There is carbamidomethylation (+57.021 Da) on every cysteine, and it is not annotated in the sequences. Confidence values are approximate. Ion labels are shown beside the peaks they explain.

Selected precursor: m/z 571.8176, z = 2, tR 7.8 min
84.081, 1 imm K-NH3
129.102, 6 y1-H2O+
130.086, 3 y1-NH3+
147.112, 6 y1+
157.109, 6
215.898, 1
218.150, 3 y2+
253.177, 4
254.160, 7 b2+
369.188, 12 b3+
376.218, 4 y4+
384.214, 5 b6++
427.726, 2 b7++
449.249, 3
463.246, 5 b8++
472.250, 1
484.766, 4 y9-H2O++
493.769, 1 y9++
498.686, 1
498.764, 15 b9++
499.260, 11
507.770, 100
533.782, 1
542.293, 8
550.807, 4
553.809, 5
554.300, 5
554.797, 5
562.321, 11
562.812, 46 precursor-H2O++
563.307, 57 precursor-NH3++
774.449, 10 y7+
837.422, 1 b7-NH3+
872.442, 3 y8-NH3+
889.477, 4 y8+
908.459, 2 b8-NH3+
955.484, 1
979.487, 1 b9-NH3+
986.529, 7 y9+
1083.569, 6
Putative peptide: RPDRLESAAK, probability 0.99
PTMs: none
Monoisotopic mass: 1141.6204 Da
Precursor mass error: +0.2 ppm
Organism: Frankia alni
Observed mass: 1141.621 Da

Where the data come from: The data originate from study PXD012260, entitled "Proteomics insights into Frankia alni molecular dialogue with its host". Sample from Frankia alni ACN14a. Experimental condition: strain: ACN14a. The proteins underwent trypsin digestion. Acquisition instrument: Q Exactive.